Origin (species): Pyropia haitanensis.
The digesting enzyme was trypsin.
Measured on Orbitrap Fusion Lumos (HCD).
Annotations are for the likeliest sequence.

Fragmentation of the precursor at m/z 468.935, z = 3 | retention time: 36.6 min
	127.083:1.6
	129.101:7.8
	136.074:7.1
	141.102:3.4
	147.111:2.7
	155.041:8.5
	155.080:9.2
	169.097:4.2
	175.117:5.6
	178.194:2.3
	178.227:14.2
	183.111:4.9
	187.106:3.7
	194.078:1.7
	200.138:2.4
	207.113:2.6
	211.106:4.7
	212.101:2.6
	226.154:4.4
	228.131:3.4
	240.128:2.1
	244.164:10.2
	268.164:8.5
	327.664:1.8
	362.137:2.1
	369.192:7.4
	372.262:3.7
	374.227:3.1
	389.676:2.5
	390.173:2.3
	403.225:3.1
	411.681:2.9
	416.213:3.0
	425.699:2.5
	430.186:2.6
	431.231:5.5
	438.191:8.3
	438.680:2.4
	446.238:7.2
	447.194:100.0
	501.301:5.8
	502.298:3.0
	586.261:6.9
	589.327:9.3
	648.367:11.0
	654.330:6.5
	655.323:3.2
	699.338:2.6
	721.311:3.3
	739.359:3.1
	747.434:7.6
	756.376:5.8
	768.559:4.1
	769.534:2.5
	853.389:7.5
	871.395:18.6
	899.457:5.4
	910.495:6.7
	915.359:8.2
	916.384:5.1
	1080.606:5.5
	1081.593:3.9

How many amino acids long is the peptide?
A total of 12 residues.

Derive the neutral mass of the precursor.
Evaluating 3 × (m/z − 1.00728) gives 1403.783 Da.

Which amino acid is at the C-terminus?
K, lysine.

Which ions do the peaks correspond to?
* 147.111 = y1
* 244.164 = y2
* 372.262 = y3
* 501.301 = y4
* 648.367 = y5
* 747.434 = y6
* 374.227 = y6++
* 910.495 = y7
* 1080.606 = y9
* 589.327 = y10++
* 228.131 = b2
* 129.101 = y1-H2O
* 226.154 = y2-H2O
* 211.106 = b2-NH3
* 200.138 = a2
* 268.164 = int. PGL
* 136.074 = immonium Y

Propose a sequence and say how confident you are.
INPGLYVFEKPK, probability 99%

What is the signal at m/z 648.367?
m/z 648.367 is due to y5, that is, the last 5 residues (FEKPK), charge 1+.

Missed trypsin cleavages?
No, none.

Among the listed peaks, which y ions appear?
y1, y2, y3, y4, y5, y6, y7, y9 and y10.

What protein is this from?
Uncharacterized protein (I4F81_003662, A0ACC3BU27, Pyropia yezoensis), residues 192 to 203; number of other genes with the same peptide: 2.